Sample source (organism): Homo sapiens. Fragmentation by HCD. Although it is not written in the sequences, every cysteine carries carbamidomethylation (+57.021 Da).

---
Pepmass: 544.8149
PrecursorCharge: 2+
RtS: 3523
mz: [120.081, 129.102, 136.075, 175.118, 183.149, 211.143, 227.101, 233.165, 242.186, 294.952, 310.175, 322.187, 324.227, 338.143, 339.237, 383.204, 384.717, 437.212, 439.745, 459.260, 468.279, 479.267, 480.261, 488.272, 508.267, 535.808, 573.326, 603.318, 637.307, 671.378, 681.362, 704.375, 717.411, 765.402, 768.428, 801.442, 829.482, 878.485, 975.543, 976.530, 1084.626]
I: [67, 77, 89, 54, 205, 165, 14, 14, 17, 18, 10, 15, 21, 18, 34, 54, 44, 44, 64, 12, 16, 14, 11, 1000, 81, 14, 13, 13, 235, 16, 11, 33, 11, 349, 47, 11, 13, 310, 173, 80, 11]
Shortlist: {"IPLKEWFR": "near certain, 99%"}
Explained intensity: 83%
Cleavages seen: 7 of 7
From protein: Protein sel-1 homolog 3 (SEL1L3, Q68CR1)
Residues whose order the peaks leave open: none
Peak assignments: y1 (175.118), y2 (322.187), y3 (508.267), y4 (637.307), y5 (765.402), y5(2+) (383.204), y6 (878.485), y6(2+) (439.745), y7 (975.543), y7(2+) (488.272), b2 (211.143), b3 (324.227), y7-H2O(2+) (479.267), a2 (183.149), prec-H2O(2+) (535.808), LK internal (242.186), PLK internal (339.237), PLKE internal (468.279), immonium F (120.081)